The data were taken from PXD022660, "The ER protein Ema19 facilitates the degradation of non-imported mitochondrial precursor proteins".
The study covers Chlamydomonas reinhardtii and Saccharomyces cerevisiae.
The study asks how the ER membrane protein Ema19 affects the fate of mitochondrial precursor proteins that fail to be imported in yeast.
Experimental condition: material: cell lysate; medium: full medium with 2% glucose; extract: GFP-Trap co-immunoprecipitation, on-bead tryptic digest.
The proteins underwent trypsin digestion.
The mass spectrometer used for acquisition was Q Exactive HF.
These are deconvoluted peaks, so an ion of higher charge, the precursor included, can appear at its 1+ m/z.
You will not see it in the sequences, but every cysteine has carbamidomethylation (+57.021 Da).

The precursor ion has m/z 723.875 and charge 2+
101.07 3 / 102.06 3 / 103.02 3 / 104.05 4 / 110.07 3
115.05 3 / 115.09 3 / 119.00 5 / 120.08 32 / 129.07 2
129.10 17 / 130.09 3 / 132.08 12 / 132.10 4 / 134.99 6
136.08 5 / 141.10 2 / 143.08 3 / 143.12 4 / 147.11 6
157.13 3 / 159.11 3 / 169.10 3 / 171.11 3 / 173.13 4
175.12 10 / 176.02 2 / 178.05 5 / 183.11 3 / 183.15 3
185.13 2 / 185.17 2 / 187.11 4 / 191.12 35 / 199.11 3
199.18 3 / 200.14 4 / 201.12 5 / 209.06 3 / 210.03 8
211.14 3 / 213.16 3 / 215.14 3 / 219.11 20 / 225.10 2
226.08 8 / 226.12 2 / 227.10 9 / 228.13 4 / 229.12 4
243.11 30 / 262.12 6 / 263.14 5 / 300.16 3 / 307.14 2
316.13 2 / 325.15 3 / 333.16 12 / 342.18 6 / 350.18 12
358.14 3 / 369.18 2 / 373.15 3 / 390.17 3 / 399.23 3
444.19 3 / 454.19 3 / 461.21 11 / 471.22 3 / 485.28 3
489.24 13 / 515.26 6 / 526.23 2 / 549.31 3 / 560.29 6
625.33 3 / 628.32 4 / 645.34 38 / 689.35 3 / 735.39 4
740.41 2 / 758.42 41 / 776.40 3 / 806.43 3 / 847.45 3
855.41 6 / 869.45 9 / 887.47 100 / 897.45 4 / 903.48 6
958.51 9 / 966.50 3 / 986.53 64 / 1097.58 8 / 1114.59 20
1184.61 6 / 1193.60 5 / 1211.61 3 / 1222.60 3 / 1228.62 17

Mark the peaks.
- immonium Q, 101.07
- immonium E, 102.06
- immonium M, 104.05
- immonium F, 120.08
- y1, 132.10
- a2, 191.12
- int(PE-CO), 199.11
- int(QV-CO), 200.14
- int(VE-CO), 201.12
- b2, 219.11
- int(PE), 227.10
- int(QV), 228.13
- int(VE), 229.12
- int(NQ), 243.11
- int(FN), 262.12
- y2, 263.14
- b3-NH3, 316.13
- b3, 333.16
- int(NQV), 342.18
- int(PEM), 358.14
- int(EIR), 399.23
- b4-NH3, 444.19
- b4, 461.21
- int(NQVE), 471.22
- y4, 489.24
- b5, 560.29
- y5, 645.34
- y6-H2O, 740.41
- y6, 758.42
- y7-H2O, 869.45
- y7, 887.47
- b8, 958.51
- y8, 986.53
- y9, 1114.59
- b10, 1184.61
- y10-NH3, 1211.61

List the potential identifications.
  AFNQVEIRPEML (99%)

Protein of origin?
Small ribosomal subunit protein uS19 (RPS15, Q01855, Saccharomyces cerevisiae), residues 101 to 112.

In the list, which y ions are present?
y1, y2, y4, y5, y6, y7, y8 and y9.

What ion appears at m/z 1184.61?
You are looking at b10 at m/z 1184.61, which corresponds to the first 10 residues (AFNQVEIRPE), charge 1+.